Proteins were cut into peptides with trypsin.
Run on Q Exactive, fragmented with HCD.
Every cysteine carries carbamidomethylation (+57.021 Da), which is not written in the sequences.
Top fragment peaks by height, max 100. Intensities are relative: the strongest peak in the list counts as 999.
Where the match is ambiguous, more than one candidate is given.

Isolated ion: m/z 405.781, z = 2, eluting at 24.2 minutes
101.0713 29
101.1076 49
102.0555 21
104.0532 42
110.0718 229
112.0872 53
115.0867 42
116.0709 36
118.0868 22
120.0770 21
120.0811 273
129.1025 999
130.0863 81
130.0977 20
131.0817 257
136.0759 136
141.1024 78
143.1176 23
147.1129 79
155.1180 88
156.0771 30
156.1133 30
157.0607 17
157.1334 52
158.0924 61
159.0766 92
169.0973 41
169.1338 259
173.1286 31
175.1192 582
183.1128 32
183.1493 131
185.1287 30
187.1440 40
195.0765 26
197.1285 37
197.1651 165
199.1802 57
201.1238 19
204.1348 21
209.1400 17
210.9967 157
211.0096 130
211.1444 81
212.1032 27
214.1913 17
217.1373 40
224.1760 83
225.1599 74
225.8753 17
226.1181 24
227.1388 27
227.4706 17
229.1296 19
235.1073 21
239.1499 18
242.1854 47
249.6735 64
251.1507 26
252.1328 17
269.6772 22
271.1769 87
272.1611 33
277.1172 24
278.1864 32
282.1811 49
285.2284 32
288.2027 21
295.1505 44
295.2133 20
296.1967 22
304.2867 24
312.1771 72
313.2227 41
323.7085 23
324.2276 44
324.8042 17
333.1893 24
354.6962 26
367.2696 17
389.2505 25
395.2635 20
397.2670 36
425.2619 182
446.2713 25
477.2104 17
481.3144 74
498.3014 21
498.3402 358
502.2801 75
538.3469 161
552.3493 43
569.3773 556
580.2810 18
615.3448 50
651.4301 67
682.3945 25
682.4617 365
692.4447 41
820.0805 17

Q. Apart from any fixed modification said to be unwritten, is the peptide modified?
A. No.

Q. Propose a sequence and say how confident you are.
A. KLAPIIR - secure

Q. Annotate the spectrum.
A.
m/z 175.1192: y1+
m/z 288.2027: y2+
m/z 498.3402: y4+
m/z 249.6735: y4++
m/z 569.3773: y5+
m/z 682.4617: y6+
m/z 242.1854: b2+
m/z 313.2227: b3+
m/z 158.0924: y1-NH3+
m/z 271.1769: y2-NH3+
m/z 481.3144: y4-NH3+
m/z 552.3493: y5-NH3+
m/z 224.1760: b2-H2O+
m/z 225.1599: b2-NH3+
m/z 295.2133: b3-H2O+
m/z 296.1967: b3-NH3+
m/z 197.1285: b4-NH3++
m/z 101.1076: a1+
m/z 214.1913: a2+
m/z 285.2284: a3+
m/z 397.2670: prec-NH3++
m/z 282.1811: int(LAP)
m/z 324.2276: int(PII)
m/z 395.2635: int(LAPI)
m/z 112.0872: Imm-R-NH3
Another precursor seems to contribute: SALLLHR (2+, m/z 405.25): b2+ 159.0766, b3+ 272.1611, y2+ 312.1771, y3+ 425.2619, y4+ 538.3469, y5+ 651.4301